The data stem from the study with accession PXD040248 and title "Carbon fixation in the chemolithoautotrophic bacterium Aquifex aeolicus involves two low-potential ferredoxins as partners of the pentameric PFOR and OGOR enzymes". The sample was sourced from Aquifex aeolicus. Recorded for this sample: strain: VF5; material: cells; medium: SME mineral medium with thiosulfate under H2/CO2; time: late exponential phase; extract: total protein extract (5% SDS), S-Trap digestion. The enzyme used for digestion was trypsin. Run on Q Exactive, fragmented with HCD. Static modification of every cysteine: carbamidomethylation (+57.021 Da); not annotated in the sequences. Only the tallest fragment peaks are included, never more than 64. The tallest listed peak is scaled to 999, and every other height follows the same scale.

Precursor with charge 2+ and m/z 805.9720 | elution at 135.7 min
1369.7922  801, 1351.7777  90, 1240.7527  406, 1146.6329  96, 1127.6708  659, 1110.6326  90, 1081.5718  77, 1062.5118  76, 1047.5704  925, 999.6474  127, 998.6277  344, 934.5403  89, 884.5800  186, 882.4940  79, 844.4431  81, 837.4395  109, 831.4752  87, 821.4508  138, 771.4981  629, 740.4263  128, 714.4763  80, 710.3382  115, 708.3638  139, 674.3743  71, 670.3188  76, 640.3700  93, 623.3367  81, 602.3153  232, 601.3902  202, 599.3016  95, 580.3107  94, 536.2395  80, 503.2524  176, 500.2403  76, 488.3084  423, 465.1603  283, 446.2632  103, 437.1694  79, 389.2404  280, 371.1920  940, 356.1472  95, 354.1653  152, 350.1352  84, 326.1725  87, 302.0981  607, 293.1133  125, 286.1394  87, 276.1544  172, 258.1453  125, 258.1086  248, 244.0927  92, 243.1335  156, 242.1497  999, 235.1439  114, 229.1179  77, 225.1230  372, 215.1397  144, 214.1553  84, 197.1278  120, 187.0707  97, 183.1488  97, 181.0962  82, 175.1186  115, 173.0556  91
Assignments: 242.1497 b2 | 371.1920 b3 | 1369.7922 y12 | 1127.6708 y10 | 771.4981 y7 | 488.3084 y4 | 1240.7527 y11 | 225.1230 b2-NH3 | 998.6277 y9 | 389.2404 y3 | 258.1086 int. QE | 601.3902 y5 | 884.5800 y8 | 276.1544 y2 | 243.1335 int. EI | 354.1653 b3-NH3 | 215.1397 int. EI-CO | 740.4263 y13-H2O++ | 258.1453 y2-H2O | 710.3382 b6-NH3 | 244.0927 int. EN | 1110.6326 y10-NH3 | 1351.7777 y12-H2O | 214.1553 a2 | 714.4763 y6
Peptide call: IQEIENLGLIVLEK, almost certain, 99%
PTMs: none | Chemical formula: C73H127N17O23 | Calculated mass: 1609.9291 Da | Precursor mass error: +0.2 ppm | Backbone bonds with an ion: 11 of 13 | Taxon: Aquifex aeolicus | Neutral mass: 1609.929 Da | Stretches of unproven order: I1-Q2, E13-K14